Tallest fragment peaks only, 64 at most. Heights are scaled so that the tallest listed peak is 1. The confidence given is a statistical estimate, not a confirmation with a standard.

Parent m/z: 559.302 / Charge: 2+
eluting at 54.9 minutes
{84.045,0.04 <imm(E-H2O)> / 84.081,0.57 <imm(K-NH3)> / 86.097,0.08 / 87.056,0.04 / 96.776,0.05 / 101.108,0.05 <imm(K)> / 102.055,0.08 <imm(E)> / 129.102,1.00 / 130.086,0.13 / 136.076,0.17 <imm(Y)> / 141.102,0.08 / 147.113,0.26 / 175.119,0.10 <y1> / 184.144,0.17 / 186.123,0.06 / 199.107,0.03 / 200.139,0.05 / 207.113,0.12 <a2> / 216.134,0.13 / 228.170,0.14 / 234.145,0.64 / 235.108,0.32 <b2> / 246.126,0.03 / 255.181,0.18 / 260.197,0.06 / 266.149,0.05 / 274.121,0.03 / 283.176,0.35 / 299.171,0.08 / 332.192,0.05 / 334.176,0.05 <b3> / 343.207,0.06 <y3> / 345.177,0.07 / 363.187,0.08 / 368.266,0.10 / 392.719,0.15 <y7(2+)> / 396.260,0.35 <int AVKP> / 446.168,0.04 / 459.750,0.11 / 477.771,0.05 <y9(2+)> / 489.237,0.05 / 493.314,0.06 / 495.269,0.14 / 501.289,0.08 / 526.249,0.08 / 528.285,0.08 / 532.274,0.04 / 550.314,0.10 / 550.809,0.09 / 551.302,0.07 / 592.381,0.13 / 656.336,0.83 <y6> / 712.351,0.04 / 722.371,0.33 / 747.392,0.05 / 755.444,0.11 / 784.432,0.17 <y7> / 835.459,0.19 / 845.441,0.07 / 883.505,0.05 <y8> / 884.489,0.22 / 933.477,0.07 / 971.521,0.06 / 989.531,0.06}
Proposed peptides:
  YAVKPSEAPR | very high, 99%
Theoretical neutral mass: 1116.5928 Da | Cleavages seen: 6 of 9

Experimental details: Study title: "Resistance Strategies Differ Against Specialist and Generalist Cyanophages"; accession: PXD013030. Digestion was done with trypsin. Instrument: Q Exactive, HCD.